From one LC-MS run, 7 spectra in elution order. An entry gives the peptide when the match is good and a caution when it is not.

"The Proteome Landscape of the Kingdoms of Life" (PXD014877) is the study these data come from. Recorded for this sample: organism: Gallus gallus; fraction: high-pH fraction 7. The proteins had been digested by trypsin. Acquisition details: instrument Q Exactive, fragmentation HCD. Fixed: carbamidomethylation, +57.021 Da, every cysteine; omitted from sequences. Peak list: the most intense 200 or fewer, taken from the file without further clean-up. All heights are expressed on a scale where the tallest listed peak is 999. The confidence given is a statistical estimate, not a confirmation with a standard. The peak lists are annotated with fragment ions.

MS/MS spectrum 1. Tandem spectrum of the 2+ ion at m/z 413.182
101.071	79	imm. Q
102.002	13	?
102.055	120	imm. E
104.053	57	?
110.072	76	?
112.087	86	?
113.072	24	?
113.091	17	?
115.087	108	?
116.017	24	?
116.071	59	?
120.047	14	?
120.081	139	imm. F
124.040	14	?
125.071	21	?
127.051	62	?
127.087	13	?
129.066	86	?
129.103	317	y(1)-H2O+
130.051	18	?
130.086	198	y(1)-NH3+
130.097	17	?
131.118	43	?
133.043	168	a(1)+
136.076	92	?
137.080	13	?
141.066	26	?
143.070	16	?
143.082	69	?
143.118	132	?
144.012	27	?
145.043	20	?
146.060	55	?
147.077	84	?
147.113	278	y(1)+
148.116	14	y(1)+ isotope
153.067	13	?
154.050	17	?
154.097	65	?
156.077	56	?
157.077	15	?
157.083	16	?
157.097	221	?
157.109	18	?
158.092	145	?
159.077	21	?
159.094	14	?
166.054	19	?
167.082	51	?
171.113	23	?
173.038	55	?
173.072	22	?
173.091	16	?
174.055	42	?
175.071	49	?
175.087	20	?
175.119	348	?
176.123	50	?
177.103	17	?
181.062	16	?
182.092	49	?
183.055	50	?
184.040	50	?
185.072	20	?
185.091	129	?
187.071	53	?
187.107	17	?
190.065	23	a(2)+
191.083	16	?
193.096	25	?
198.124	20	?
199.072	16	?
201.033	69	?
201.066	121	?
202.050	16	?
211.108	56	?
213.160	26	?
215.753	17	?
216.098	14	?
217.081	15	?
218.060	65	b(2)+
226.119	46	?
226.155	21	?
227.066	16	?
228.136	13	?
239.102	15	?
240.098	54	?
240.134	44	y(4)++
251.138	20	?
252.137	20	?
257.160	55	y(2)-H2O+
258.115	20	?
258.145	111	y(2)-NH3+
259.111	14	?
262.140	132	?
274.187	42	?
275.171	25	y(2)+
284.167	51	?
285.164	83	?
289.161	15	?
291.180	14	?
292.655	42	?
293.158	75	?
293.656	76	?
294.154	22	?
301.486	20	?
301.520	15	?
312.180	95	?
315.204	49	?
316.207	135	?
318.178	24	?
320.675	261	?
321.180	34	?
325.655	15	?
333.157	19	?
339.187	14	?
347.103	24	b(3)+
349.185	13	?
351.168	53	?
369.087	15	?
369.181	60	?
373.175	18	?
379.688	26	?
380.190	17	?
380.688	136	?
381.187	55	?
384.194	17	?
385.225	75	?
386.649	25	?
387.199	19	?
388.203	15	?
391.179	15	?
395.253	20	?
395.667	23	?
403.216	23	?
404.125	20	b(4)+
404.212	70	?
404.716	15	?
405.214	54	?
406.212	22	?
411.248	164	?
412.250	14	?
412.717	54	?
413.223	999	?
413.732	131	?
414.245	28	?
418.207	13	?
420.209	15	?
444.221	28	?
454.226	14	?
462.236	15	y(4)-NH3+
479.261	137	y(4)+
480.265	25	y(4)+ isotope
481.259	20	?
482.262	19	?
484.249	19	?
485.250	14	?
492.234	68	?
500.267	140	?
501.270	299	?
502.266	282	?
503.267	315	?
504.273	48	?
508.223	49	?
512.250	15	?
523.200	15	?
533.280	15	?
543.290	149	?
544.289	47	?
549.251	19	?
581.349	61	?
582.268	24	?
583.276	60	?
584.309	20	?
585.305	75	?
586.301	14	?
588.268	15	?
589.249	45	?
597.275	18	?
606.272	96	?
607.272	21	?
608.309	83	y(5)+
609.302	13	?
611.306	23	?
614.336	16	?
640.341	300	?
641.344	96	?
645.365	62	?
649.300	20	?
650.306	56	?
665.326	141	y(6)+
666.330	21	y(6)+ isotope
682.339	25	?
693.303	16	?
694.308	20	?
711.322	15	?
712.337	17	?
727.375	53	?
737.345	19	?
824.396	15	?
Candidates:
1. CGEGFQK - 70%
2. something unlisted - 30%
Measured neutral mass: 824.349 Da

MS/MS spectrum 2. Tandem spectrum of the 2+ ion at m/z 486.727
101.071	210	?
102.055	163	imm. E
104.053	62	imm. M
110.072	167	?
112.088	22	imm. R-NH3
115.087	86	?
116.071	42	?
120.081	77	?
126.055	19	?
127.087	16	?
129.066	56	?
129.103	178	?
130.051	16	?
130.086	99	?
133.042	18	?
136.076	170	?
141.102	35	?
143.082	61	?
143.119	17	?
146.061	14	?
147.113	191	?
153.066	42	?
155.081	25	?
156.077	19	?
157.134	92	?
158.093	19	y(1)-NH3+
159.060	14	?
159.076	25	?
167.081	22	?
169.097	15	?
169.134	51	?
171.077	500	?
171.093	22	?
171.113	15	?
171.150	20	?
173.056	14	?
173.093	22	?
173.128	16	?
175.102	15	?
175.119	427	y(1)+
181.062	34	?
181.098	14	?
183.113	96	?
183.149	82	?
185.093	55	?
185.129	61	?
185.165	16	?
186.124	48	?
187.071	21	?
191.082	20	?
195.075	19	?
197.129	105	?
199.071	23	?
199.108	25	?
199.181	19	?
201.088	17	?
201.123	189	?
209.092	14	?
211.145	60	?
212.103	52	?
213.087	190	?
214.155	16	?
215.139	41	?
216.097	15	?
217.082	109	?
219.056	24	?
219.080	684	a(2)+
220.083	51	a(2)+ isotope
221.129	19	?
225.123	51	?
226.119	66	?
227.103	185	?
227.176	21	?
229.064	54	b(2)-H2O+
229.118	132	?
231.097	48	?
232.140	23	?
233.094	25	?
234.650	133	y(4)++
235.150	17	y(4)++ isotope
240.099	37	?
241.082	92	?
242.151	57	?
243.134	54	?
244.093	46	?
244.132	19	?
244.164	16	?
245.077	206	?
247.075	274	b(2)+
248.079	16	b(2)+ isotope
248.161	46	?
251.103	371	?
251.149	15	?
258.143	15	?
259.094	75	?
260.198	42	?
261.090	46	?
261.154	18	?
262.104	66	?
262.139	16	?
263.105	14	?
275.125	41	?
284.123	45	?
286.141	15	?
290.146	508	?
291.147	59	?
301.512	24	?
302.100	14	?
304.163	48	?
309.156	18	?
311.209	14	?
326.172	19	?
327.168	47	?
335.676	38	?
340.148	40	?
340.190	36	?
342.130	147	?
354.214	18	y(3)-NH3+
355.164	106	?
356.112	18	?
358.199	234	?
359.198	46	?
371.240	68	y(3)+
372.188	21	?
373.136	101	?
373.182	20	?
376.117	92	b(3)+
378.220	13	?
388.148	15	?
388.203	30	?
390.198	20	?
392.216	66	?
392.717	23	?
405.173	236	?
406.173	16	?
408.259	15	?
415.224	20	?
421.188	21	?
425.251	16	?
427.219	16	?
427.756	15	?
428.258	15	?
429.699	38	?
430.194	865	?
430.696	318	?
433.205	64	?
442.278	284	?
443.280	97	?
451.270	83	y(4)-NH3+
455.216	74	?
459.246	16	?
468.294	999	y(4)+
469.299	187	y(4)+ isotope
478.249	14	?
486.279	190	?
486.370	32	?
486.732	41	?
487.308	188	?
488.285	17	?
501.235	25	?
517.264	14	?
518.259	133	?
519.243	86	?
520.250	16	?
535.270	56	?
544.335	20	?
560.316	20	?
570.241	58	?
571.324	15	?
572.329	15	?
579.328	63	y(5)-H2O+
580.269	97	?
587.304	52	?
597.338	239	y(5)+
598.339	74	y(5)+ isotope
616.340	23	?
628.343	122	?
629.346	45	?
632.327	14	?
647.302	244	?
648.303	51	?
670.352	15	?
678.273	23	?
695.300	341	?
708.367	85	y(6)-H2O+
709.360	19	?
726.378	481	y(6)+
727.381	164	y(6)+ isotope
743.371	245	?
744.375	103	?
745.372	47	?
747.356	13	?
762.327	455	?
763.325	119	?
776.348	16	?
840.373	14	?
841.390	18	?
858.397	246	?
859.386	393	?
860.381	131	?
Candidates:
1. DMEEPPVR - 80%
2. something unlisted - 20%
Measured neutral mass: 971.439 Da

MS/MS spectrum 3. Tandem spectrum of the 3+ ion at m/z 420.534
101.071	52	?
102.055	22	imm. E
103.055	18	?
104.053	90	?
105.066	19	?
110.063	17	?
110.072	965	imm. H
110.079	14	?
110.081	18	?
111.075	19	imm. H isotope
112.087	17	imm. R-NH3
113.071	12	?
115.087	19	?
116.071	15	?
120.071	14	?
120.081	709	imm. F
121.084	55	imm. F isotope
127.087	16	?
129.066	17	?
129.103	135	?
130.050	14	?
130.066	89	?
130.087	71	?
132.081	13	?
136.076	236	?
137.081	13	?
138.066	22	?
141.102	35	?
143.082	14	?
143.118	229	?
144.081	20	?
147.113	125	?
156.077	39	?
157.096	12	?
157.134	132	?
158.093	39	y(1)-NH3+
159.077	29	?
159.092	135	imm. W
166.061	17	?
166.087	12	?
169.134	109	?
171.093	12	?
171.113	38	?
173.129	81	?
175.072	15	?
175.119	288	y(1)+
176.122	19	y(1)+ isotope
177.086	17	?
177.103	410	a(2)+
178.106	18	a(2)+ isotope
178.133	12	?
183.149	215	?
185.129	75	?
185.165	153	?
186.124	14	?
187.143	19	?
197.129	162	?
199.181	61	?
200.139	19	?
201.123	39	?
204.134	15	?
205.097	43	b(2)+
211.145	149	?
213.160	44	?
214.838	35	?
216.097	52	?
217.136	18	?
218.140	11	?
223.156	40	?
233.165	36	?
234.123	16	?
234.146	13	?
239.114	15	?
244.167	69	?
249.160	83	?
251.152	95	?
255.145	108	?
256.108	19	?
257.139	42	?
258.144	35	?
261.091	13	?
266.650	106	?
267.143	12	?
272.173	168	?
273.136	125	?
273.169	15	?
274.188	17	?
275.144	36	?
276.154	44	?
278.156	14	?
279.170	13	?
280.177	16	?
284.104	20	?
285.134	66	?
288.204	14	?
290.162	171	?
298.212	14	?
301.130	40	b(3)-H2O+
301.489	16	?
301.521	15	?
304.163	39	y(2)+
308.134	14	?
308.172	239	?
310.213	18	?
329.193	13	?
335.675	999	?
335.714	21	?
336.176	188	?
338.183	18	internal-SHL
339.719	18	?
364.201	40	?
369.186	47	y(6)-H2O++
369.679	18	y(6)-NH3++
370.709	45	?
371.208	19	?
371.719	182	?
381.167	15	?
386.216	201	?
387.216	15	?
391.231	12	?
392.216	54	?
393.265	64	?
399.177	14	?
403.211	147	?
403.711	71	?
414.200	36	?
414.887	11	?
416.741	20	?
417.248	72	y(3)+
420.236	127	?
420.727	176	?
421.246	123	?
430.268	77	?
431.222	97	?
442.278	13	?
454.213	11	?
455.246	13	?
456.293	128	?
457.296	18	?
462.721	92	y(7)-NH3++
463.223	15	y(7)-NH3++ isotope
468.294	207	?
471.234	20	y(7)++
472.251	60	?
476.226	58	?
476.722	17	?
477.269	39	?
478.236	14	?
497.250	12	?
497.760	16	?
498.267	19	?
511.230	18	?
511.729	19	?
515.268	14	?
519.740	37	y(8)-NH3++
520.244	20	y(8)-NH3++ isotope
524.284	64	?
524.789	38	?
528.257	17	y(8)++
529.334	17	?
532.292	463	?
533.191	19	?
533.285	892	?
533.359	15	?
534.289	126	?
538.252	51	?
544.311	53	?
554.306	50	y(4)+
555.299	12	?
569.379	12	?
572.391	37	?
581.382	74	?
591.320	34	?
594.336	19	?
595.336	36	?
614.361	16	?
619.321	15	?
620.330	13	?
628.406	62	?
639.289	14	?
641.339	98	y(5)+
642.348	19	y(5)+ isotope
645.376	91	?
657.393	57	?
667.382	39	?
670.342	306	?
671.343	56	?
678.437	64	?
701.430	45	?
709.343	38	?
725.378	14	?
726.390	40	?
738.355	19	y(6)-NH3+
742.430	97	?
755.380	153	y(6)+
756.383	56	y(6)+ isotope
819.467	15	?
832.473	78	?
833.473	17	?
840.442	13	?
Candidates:
1. GFNWNSHLER - 98%
Measured neutral mass: 1258.580 Da

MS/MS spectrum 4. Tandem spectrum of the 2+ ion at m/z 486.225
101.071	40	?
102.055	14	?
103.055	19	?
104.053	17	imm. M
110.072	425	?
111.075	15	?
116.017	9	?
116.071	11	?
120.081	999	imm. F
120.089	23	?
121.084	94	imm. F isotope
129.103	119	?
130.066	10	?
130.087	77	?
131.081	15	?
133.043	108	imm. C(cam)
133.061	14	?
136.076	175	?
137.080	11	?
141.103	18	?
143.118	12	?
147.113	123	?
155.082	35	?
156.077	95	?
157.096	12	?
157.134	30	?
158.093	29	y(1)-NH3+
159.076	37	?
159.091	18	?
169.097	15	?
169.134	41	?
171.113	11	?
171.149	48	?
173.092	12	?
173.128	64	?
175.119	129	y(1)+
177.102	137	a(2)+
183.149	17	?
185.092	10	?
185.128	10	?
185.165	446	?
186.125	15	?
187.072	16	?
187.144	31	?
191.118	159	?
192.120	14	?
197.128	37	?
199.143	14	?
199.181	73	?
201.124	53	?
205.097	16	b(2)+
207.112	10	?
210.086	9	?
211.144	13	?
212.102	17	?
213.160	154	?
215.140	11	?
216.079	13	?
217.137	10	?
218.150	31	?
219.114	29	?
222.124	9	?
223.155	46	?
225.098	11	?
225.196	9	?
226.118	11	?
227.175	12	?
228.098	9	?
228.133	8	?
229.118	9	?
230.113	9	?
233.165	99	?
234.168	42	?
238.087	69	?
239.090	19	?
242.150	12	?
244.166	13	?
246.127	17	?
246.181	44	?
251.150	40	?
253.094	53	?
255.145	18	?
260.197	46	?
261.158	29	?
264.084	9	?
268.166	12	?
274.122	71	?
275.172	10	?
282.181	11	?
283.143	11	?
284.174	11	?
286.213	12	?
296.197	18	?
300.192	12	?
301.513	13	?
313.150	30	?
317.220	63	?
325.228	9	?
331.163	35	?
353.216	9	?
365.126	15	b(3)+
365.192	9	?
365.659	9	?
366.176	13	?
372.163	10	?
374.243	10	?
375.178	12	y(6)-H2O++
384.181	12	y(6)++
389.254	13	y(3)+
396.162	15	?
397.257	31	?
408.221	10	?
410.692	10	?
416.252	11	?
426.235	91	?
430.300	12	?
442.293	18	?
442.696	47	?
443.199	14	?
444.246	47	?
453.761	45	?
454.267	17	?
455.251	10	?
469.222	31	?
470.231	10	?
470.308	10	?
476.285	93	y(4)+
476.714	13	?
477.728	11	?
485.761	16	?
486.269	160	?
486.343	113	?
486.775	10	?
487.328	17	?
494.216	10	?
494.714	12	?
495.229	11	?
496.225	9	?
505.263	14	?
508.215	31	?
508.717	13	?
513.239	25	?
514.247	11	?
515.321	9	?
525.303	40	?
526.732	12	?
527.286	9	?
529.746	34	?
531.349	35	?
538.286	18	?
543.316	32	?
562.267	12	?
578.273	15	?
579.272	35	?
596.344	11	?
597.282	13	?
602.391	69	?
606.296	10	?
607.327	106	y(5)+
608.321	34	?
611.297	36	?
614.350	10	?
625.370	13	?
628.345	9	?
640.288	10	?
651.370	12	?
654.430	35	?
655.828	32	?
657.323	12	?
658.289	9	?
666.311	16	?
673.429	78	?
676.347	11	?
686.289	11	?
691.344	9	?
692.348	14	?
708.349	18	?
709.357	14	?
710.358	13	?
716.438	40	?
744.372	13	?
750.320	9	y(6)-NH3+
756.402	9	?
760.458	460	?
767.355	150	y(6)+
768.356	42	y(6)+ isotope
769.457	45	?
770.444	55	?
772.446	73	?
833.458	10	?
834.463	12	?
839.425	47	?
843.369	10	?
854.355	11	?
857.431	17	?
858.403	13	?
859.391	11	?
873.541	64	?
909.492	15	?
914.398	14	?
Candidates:
1. GFCMSTLR - 35%
2. something unlisted - 65%
Measured neutral mass: 970.435 Da
Probably mixed in: FADSQHFIDHLK (3+), giving 147.11 [y(1)+], 219.11 [b(2)+], 260.20 [y(2)+], 397.26 [y(3)+], 625.37 [y(5)+], 686.29 [b(6)+], 909.49 [y(7)+]

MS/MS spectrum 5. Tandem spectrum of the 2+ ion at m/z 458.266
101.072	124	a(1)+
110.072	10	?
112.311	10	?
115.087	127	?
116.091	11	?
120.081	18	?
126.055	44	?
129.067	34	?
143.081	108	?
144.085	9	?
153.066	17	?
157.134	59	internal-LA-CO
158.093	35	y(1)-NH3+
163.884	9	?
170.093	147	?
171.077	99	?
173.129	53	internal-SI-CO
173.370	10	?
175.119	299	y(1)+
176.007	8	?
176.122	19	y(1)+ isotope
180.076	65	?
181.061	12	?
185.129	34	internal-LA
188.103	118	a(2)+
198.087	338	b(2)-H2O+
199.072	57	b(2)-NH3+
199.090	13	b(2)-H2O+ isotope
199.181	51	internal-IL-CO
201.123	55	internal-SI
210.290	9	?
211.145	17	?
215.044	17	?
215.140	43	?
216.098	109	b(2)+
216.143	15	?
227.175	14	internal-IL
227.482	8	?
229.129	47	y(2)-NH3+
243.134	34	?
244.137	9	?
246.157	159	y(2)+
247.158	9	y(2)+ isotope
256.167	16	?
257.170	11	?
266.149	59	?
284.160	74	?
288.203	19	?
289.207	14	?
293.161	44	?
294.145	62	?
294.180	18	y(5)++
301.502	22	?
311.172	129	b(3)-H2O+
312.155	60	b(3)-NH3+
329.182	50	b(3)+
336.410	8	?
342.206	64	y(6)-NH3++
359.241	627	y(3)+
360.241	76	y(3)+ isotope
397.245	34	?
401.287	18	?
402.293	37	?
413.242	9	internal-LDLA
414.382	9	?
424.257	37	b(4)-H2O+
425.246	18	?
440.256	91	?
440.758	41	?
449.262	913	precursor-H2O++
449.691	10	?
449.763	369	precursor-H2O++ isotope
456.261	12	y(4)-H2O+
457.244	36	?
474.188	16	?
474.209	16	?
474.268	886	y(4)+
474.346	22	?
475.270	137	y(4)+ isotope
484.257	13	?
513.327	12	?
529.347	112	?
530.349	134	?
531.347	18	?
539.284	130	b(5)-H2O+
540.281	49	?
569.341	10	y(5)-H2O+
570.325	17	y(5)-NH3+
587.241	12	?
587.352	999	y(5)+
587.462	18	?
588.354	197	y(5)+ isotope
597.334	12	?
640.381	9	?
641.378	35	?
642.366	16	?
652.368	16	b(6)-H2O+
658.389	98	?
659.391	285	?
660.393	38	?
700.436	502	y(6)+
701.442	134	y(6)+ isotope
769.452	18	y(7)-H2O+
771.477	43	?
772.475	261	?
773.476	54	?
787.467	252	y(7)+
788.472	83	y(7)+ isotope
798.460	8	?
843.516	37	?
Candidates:
1. QSILDLAR - 98%
Measured neutral mass: 914.517 Da

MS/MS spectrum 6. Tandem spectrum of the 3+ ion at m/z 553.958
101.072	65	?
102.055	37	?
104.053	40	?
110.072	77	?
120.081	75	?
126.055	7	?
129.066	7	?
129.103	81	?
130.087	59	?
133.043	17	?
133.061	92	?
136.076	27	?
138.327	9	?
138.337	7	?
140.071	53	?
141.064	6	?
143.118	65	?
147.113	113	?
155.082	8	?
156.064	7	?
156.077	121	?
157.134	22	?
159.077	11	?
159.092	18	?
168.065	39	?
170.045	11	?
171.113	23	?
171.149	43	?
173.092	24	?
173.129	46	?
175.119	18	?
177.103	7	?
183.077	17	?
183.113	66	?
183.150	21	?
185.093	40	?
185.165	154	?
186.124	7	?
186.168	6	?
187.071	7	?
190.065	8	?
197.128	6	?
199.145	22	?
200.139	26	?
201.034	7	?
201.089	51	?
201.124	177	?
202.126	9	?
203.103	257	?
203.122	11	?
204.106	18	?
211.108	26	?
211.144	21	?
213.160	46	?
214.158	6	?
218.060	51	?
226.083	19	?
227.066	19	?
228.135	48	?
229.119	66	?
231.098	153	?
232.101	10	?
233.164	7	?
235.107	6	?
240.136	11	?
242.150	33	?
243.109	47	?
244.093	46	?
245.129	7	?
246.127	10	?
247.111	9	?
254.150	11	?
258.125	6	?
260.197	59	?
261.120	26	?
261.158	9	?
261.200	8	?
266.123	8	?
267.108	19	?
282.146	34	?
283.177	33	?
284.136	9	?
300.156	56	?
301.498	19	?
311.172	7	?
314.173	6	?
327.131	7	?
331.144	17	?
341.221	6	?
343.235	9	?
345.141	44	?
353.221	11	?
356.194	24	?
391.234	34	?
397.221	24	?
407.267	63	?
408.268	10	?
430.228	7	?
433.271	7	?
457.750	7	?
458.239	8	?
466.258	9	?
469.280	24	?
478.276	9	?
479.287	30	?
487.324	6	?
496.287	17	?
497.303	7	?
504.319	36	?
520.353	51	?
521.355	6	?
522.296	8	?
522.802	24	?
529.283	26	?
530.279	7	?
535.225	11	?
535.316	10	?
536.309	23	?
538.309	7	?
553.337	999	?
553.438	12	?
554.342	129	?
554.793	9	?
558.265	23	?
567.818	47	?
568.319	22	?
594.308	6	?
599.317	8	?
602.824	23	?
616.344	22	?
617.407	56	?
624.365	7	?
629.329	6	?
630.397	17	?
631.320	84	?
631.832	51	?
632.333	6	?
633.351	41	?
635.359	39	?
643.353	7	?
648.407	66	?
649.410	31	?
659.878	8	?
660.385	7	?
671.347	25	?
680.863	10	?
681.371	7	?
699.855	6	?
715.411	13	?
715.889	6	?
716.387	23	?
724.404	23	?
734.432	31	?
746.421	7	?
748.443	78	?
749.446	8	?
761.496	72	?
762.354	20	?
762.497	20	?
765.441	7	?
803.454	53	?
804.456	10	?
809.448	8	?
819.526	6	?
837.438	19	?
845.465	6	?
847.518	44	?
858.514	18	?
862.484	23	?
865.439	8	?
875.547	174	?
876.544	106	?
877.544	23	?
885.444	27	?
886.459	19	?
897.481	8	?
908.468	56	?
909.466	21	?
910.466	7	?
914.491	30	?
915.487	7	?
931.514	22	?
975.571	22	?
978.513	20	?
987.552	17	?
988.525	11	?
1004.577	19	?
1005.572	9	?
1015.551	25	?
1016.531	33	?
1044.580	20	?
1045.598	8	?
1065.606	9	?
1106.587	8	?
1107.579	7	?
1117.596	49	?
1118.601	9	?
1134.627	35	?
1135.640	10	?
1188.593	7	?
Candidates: none found
Measured neutral mass: 1658.852 Da

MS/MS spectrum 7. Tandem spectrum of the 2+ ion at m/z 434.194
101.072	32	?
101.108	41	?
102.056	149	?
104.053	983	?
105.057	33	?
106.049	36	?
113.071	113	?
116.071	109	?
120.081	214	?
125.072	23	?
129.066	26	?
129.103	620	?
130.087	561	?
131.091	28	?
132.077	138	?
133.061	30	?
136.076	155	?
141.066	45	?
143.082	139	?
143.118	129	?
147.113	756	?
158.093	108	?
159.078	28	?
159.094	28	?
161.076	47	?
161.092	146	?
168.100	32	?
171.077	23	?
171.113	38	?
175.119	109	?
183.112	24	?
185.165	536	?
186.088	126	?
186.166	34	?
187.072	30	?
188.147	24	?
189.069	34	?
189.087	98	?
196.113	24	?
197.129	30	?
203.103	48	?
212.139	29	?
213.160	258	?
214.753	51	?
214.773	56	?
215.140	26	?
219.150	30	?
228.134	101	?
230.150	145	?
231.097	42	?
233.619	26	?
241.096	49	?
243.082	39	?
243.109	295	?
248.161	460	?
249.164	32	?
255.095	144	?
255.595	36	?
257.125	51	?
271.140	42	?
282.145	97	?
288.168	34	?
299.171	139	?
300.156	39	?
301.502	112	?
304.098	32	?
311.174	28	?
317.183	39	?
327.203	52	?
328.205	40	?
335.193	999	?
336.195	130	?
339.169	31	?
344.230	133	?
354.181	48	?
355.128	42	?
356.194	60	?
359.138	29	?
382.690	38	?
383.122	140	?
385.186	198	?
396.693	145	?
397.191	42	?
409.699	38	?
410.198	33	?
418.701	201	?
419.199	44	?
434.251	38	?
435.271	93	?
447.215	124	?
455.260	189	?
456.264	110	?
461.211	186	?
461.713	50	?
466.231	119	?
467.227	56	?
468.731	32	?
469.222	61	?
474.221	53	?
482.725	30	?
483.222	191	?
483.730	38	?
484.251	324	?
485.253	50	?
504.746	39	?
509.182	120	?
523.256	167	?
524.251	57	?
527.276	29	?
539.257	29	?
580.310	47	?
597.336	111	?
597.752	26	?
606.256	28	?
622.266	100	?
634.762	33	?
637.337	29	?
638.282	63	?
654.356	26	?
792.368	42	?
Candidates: no confident match
Measured neutral mass: 866.373 Da